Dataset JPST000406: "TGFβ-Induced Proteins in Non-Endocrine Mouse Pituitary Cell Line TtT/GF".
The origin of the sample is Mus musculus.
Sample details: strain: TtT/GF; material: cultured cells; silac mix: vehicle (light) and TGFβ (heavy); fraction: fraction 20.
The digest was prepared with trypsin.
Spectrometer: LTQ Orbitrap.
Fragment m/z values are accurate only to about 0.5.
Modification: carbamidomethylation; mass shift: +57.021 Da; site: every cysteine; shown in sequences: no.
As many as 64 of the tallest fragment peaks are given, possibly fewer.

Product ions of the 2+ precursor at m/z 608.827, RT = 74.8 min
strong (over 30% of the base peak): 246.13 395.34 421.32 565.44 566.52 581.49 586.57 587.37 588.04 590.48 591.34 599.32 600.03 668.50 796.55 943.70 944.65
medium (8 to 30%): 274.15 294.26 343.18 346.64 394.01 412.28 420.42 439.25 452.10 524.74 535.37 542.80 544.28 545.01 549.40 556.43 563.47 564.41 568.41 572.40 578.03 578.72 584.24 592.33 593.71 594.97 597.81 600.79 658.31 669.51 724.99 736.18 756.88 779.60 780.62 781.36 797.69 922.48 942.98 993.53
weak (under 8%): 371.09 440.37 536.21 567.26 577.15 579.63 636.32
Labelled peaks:
581.49	y(5)
668.50	y(6) +S
796.55	y(7) +Q
943.70	y(8) +F
274.15	b(2) +CL
421.32	b(3) +F
549.40	b(4) +Q
636.32	b(5) +S
993.53	b(8) +PLF
246.13	a(2)
600.03	prec-H2O^2+
669.51	y(6) M+1
797.69	y(7) M+1
944.65	y(8) M+1
Possible identities:
- CLFQSPLFAK[+6.0201] (99%)
Molecular formula: C51[13C]6H87N13O14S | Matched intensity: 36% | Source protein: Histone-arginine methyltransferase CARM1 (Carm1, Q9WVG6) | Species: Mus musculus | Observed mass: 1215.639 Da | Order not shown by the fragments: C1-L2, P6-F8, A9-K10